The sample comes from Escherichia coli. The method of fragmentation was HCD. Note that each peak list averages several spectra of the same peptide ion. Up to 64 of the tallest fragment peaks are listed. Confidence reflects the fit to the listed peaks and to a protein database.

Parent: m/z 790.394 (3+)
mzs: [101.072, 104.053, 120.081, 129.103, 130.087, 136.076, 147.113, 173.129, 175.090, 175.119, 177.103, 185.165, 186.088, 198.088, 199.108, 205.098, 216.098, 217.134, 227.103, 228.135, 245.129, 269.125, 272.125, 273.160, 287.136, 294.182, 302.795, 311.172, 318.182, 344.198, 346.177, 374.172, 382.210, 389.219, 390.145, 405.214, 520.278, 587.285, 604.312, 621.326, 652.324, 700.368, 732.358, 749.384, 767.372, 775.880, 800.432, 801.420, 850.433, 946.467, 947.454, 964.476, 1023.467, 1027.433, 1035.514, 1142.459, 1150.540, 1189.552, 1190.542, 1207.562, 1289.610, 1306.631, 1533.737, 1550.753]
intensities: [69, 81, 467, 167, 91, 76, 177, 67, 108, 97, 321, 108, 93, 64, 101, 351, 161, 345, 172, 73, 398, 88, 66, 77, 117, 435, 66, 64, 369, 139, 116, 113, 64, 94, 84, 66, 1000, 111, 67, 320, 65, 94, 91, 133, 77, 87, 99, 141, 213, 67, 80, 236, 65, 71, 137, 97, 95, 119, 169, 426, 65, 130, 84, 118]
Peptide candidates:
  GFIAN[+0.9840]TLTPFVGDANTQTPEFK (very high, 99%)
Explained intensity: 86%
Bond coverage: 15 of 21
Residues whose order the peaks leave open: G1-F2, N5-T8, P9-F10, P19-E20
Peak labels:
101.072,Q immonium
120.081,F immonium
129.103,y1-H2O
130.087,y1-NH3
147.113,y1
177.103,a2
186.088,AN internal
198.088,NT-H2O internal
199.108,TP internal
205.098,b2
216.098,NT internal
217.134,PF-CO internal
227.103,PE internal
245.129,PF internal
269.125,ANT-H2O internal
272.125,VGD internal
287.136,ANT internal
294.182,y2
318.182,b3
344.198,PFV internal
346.177,TPF internal
374.172,PEF internal
389.219,b4
405.214,y3-H2O
520.278,y4
587.285,b6-H2O
621.326,y5
700.368,b7-H2O
732.358,y6-NH3
749.384,y6
767.372,y14-NH3²⁺
775.880,y14²⁺
801.420,b8-H2O
850.433,y7
946.467,y8-H2O
947.454,y8-NH3
964.476,y8
1035.514,y9
1150.540,y10
1189.552,y11-H2O
1190.542,y11-NH3
1207.562,y11
1289.610,y12-NH3
1306.631,y12
1533.737,y14-NH3
1550.753,y14